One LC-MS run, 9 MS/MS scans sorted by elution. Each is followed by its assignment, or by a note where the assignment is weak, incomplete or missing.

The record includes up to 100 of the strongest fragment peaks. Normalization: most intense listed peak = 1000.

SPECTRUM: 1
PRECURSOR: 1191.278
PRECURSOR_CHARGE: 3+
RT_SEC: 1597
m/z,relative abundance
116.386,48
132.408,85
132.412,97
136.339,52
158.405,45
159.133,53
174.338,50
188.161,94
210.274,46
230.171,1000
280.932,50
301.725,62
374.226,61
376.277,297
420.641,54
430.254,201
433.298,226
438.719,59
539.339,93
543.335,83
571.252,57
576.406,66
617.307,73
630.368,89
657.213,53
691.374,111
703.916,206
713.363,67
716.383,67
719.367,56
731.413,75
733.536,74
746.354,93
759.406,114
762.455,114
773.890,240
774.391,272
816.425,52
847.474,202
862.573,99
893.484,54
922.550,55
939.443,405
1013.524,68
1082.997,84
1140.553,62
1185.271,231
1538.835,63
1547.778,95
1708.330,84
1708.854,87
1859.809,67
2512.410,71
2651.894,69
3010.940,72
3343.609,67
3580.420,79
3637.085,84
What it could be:
  [TMT6plex]-SGENEAQK[TMT6plex]EDSEDTGELSESQEK[TMT6plex]K[TMT6plex] as its M+1 isotope | 90%
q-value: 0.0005 | Protein's organism: Mus musculus
Explained peaks: 230.171 = tag ion; 374.226 = b2; 376.277 = y1; 539.339 = y5++; 617.307 = b4; 703.916 = y8++; 716.383 = b9++; 733.536 = y2; 746.354 = b5; 773.890 = b10++; 774.391 = b10++ isotope; 847.474 = y11++; 862.573 = y3; 939.443 = b13++; 1082.997 = b16++; 1185.271 = precursor-NH3+++

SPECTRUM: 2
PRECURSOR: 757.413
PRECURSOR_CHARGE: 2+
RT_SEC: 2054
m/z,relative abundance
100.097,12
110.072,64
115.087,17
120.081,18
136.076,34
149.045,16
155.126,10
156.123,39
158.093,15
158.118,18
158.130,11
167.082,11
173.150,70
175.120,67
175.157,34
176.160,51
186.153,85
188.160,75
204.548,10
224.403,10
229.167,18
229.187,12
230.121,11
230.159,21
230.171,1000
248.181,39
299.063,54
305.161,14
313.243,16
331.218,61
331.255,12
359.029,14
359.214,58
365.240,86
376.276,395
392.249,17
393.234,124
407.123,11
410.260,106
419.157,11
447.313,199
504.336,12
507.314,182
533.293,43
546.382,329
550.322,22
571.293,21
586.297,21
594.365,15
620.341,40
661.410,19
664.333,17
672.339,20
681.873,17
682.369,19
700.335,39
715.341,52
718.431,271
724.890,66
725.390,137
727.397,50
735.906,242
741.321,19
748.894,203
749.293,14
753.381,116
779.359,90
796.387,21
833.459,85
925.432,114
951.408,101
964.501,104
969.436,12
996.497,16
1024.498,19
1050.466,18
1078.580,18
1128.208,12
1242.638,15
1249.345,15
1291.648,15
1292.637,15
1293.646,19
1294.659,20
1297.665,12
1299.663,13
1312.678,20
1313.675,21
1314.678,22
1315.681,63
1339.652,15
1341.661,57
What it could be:
  [TMT6plex]-YRMDGDVAK[TMT6plex] as its M+1 isotope | 90%
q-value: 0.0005
Explained peaks: 136.076 = Y immonium; 230.171 = tag ion; 365.240 = a1; 376.276 = y1; 393.234 = b1; 447.313 = y2; 546.382 = y3; 661.410 = y4; 718.431 = y5; 833.459 = y6; 964.501 = y7

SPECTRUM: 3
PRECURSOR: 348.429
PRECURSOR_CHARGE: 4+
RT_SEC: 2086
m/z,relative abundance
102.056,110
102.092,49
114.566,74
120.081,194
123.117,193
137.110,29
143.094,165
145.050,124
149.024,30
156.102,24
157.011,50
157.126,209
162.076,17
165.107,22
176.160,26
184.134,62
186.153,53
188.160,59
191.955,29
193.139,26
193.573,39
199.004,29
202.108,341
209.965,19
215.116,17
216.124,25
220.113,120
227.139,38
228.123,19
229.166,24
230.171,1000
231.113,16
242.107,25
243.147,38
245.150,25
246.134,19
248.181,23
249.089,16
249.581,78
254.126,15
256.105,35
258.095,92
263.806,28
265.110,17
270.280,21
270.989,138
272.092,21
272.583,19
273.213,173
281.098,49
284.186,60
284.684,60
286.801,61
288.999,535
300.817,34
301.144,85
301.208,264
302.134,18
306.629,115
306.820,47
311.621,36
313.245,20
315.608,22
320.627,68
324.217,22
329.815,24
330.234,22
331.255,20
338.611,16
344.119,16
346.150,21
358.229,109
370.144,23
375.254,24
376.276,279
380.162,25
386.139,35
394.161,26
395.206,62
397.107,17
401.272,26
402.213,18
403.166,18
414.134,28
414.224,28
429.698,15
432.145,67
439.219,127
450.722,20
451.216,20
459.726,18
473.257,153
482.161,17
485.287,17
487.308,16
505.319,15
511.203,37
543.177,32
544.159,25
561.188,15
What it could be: no peptide assigned

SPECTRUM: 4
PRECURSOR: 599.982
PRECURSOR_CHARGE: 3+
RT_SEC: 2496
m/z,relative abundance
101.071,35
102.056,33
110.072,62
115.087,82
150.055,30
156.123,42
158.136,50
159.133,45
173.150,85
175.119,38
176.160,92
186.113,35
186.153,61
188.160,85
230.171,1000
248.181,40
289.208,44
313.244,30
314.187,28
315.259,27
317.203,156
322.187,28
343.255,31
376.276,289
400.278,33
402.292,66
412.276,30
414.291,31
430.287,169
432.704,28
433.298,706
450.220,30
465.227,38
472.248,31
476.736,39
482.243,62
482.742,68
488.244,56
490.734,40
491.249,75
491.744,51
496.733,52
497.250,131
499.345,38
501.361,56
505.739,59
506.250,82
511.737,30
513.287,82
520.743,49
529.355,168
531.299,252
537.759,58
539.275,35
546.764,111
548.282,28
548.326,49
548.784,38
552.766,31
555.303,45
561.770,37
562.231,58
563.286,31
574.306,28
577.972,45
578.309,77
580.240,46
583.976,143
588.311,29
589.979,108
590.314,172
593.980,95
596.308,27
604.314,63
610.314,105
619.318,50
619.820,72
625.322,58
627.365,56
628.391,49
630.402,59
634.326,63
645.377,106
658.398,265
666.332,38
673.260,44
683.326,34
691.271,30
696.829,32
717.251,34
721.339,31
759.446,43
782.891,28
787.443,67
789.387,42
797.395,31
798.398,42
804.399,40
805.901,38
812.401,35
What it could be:
  [TMT6plex]-SLVEESQLPDGK[TMT6plex] with a calcium ion in place of two protons (+37.947 Da); the site is not settled | 90%
Protein's organism: Mus musculus
Explained peaks: 101.071 = Q immonium; 102.056 = E immonium; 230.171 = tag ion; 289.208 = a1; 317.203 = b1; 376.276 = y1; 402.292 = a2; 412.276 = b2-H2O; 430.287 = b2; 433.298 = y2; 497.250 = y7-H2O++; 501.361 = a3; 506.250 = y7++; 529.355 = b3; 561.770 = y8-H2O++; 593.980 = precursor-H2O+++; 630.402 = a4; 658.398 = b4; 683.326 = y4; 759.446 = a5; 787.443 = b5

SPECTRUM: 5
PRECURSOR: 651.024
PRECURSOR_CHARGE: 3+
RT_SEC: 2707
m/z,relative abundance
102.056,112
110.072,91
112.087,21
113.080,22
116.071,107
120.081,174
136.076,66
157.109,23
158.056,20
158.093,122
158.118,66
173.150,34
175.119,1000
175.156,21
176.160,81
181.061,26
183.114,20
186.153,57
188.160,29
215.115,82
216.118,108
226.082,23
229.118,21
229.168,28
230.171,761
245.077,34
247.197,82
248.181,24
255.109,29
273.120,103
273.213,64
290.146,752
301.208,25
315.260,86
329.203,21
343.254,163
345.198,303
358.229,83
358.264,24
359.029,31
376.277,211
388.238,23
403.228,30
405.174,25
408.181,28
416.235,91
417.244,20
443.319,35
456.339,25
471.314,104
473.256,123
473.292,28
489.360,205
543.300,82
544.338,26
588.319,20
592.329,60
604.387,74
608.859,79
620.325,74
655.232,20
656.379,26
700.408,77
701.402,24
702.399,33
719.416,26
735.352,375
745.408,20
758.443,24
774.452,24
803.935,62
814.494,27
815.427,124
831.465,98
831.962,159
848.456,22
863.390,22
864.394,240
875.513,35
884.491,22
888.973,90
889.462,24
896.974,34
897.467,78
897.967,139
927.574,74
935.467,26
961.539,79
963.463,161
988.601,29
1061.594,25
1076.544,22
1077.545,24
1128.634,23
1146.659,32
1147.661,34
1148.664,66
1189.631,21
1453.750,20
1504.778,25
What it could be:
  [TMT6plex]-DAGFDEVILK[TMT6plex]DDR | 75%
  another sequence or form | 25%
Explained peaks: 102.056 = E immonium; 112.087 = R-NH3 immonium; 120.081 = F immonium; 157.109 = y1-H2O; 158.093 = y1-NH3; 175.119 = y1; 229.118 = int EV; 230.171 = tag ion; 245.077 = int DE; 273.120 = y2-NH3; 290.146 = y2; 345.198 = b1; 388.238 = a2; 405.174 = y3; 416.235 = b2; 473.256 = b3; 473.292 = int K[TMT6plex]D; 544.338 = y7++; 588.319 = int K[TMT6plex]DD; 592.329 = a4; 608.859 = y8++; 620.325 = b4; 701.402 = int LK[TMT6plex]DD; 735.352 = b5; 745.408 = y4-NH3; 803.935 = y12++; 831.465 = b11++; 831.962 = b11++ isotope; 864.394 = b6; 875.513 = y5; 888.973 = b12++; 935.467 = a7; 963.463 = b7; 988.601 = y6; 1076.544 = b8; 1077.545 = b8 isotope; 1189.631 = b9

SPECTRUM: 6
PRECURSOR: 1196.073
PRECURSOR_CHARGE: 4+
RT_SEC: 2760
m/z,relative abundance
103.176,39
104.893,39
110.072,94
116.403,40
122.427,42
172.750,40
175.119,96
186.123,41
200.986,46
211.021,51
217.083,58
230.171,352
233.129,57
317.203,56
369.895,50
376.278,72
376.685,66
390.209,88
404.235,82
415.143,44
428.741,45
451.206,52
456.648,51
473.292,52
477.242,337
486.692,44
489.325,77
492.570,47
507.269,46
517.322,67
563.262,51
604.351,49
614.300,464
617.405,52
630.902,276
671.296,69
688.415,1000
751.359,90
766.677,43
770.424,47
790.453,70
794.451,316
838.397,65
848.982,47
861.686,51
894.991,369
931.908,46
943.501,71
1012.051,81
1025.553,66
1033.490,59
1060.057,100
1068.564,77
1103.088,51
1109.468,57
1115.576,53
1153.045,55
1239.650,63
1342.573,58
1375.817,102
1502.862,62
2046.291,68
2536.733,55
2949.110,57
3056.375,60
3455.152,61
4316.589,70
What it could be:
  [TMT6plex]-SSISSVLK[TMT6plex]DPDSNPYSLLDNTESDQTADTDASESHHSTNR as its M+2 isotope | 85%
  another sequence or form | 15%
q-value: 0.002 | Protein's organism: Mus musculus
Explained peaks: 110.072 = H immonium; 175.119 = y1; 217.083 = int ES; 230.171 = tag ion; 317.203 = b1; 390.209 = y3; 404.235 = b2; 415.143 = int DPDS; 473.292 = int K[TMT6plex]D; 477.242 = y4; 489.325 = a3; 517.322 = b3; 563.262 = y10++; 604.351 = b4; 614.300 = y5; 630.902 = b8++; 671.296 = y12++; 688.415 = b9++; 751.359 = y6; 790.453 = b6; 794.451 = b11++; 838.397 = y7; 894.991 = b13++; 1060.057 = b16-NH3++; 1068.564 = b16++; 1375.817 = b9

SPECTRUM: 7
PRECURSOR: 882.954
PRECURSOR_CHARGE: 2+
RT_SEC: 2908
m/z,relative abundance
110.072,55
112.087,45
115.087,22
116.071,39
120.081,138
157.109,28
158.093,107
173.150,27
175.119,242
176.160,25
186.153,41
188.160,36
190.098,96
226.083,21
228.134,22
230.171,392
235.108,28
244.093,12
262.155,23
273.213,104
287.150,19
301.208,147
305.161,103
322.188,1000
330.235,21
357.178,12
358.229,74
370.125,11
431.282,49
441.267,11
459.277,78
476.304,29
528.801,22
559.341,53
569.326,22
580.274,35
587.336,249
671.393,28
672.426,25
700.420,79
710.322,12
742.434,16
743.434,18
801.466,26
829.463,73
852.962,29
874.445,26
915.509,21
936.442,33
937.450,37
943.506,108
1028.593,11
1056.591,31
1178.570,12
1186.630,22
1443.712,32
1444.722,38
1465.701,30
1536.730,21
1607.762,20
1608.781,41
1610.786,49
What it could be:
  [TMT6plex]-AGTQIENIEE[Methyl]DFR | 70%
  [TMT6plex]-AGTQIENIEED[Methyl]FR | 15%
  another sequence or form | 15%
The fragments leave the site open.
Explained peaks under the best match: 112.087 = R-NH3 immonium; 120.081 = F immonium; 157.109 = y1-H2O; 158.093 = y1-NH3; 175.119 = y1; 226.083 = int EN-H2O; 228.134 = int NI; 230.171 = tag ion; 244.093 = int EN; 273.213 = a1; 301.208 = b1; 305.161 = y2-NH3; 322.188 = y2; 330.235 = a2; 357.178 = int IEN; 358.229 = b2; 431.282 = a3; 441.267 = b3-H2O; 459.277 = b3; 559.341 = a4; 569.326 = b4-H2O; 580.274 = y4; 587.336 = b4; 672.426 = a5; 700.420 = b5; 801.466 = a6; 829.463 = b6; 874.445 = precursor-NH3++; 915.509 = a7; 936.442 = y7; 937.450 = y7 isotope; 943.506 = b7; 1028.593 = a8; 1056.591 = b8; 1178.570 = y9; 1443.712 = b11; 1444.722 = b11 isotope

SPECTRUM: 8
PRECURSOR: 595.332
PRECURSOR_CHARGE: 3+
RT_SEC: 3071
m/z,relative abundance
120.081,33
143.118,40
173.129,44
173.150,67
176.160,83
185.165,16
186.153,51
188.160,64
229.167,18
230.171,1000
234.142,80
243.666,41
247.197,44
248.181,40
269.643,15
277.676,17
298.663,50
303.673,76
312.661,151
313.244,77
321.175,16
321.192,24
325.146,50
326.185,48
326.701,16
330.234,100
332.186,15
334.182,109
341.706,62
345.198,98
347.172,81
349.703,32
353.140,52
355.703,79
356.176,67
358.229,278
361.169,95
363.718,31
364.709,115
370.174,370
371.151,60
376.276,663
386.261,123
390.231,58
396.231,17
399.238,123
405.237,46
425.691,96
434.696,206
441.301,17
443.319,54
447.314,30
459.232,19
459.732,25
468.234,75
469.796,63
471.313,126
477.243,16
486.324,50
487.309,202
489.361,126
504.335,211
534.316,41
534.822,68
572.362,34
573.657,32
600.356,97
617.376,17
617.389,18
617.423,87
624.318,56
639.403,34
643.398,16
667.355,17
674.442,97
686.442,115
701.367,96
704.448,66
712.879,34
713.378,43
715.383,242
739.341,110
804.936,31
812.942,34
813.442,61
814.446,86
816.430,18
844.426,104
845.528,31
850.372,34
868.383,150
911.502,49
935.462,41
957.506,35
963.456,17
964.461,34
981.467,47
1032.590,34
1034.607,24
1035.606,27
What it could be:
  [TMT6plex]-QLEDELVSLQK[TMT6plex] plus an aluminium ion in place of three protons (+23.958 Da), site not determined | 90%
Protein's organism: Mus musculus
Explained peaks: 230.171 = tag ion; 330.234 = a1; 358.229 = b1; 376.276 = y1; 443.319 = a2; 471.313 = b2; 486.324 = y2-H2O; 487.309 = y2-NH3; 504.335 = y2; 617.423 = y3; 624.318 = b3; 686.442 = y4-H2O; 704.448 = y4; 739.341 = b4; 850.372 = b5-H2O; 868.383 = b5; 963.456 = b6-H2O; 981.467 = b6

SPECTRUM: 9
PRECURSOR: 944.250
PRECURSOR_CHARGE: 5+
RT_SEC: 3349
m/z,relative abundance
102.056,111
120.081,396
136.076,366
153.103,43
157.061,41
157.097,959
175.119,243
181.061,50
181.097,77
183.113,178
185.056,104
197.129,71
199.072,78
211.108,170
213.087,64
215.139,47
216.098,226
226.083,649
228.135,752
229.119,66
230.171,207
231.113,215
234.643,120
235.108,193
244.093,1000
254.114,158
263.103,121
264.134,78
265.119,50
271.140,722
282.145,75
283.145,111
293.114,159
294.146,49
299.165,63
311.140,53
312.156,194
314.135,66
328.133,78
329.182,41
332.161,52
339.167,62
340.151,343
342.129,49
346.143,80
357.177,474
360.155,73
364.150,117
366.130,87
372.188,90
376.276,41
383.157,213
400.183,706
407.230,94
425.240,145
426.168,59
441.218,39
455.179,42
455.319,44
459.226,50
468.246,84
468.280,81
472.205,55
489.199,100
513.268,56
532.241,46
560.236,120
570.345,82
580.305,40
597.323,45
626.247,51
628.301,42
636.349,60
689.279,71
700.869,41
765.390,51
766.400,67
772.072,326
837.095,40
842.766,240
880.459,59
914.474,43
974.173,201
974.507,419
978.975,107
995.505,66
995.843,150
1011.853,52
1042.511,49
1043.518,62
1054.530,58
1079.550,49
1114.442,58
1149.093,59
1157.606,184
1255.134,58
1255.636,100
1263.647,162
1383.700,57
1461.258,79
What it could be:
  [TMT6plex]-LNEIDFYEAFM[Oxidation]EEPMTIPDK[Succinyl]PNSEEEIVSFVEEHRR as its M+2 isotope | 15%
  [TMT6plex]-LNEIDFYEAFMEEPM[Oxidation]TIPDK[Succinyl]PNSEEEIVSFVEEHRR as its M+2 isotope | 15%
  another sequence or form | 70%
The fragments leave the site open.
Explained peaks under the best match: 102.056 = E immonium; 120.081 = F immonium; 136.076 = Y immonium; 175.119 = y1; 230.171 = tag ion; 234.643 = y3++; 299.165 = y4++; 468.280 = y3; 597.323 = y4; 636.349 = y10++; 700.869 = y11++; 765.390 = y12++; 978.975 = y16++; 1042.511 = y8-NH3; 1043.518 = y8-NH3 isotope; 1383.700 = y11-NH3

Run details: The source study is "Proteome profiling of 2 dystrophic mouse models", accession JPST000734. Sample organism: Mus musculus. Muscle cryosections lysed in SDS, filter-aided digestion with trypsin, TMT10plex labelling, IPG-IEF pH 3.7-4.9 peptide fractionation; nanoLC C18 with DMSO/formic acid gradient, Q Exactive data-dependent top-5 HCD. Peptides were generated by digestion with trypsin. Mass spectrometer Q Exactive, fragmentation HCD.